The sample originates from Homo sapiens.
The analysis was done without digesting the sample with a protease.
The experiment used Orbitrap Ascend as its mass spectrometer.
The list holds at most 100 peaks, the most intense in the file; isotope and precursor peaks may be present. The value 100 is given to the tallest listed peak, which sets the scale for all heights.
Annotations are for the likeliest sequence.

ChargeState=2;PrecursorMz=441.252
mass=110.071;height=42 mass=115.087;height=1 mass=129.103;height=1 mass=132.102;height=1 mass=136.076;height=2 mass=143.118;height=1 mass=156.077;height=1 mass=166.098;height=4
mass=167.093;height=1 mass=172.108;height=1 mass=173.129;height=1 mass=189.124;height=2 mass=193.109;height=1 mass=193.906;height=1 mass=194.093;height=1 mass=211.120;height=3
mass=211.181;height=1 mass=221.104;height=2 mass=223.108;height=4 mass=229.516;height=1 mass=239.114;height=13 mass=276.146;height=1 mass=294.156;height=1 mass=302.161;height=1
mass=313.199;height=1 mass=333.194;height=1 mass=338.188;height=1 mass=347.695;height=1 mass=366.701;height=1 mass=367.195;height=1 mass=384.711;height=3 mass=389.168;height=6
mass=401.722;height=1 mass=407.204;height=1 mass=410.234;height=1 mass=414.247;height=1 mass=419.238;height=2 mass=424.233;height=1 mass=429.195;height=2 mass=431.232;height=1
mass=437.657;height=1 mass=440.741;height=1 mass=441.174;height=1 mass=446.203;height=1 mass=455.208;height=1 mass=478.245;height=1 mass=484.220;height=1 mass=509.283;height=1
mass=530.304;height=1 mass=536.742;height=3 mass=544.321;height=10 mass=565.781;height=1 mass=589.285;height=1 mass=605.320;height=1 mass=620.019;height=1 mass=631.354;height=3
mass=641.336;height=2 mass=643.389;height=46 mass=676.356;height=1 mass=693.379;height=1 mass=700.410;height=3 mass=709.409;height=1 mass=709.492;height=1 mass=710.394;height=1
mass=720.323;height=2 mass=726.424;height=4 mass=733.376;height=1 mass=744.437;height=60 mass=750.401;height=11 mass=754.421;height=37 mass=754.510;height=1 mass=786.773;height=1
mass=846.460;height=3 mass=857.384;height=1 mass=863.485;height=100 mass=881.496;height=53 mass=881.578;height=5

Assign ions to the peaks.
y1 +L at 132.10; y2 +G at 189.12; y6 at 544.32; y7 +V at 643.39; y8 +T at 744.44; b2 +HT at 239.11; b7 at 693.38; b8 +G at 750.40; y8-H2O at 726.42; b2-H2O at 221.10; b6-NH3 at 605.32; b7-NH3 at 676.36; b8-NH3 at 733.38; b8-H2O^2+ at 366.70; b8-NH3^2+ at 367.20; a2 at 211.12; p at 881.50; VGR internal at 313.20; TVGR internal at 414.25; immonium H at 110.07

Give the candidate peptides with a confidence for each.
HTVGRAAGL
Assignment confidence: near certain

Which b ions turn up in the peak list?
b2, b7 and b8.

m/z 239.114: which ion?
m/z 239.114 is identified as b2, representing the first 2 residues (HT), charge 1+.

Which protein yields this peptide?
Neuropeptide W (NPW, Q8N729), residues 43 to 51.

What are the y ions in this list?
y1, y2, y6, y7 and y8.